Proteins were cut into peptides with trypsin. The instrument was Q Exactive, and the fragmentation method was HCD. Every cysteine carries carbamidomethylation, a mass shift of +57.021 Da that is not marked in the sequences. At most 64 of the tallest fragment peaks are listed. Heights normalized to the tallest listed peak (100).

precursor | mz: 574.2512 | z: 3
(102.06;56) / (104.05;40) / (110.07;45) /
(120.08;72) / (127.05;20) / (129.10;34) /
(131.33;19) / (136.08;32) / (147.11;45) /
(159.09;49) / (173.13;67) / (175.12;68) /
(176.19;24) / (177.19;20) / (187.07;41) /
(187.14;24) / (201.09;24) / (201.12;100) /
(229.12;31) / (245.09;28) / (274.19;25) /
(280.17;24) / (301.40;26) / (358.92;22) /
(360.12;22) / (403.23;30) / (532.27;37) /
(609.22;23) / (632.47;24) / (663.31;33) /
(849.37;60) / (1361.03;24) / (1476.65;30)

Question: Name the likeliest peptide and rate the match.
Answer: ADAEENLEDAMEEVR 0.99

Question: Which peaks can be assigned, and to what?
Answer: y1 +R at 175.12 | y2 +V at 274.19 | y3 +E at 403.23 | y4 +E at 532.27 | y5 +M at 663.31 | y7 +DA at 849.37 | b2 +AD at 187.07 | imm(E) at 102.06 | imm(M) at 104.05

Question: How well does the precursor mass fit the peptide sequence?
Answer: Since the calculated m/z is 574.2492, the error works out to +3.5 ppm.

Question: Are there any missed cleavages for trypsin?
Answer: It has none.

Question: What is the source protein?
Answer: G-protein coupled receptor-associated protein LMBRD2 (LMBRD2, Q68DH5), residues 238 to 252.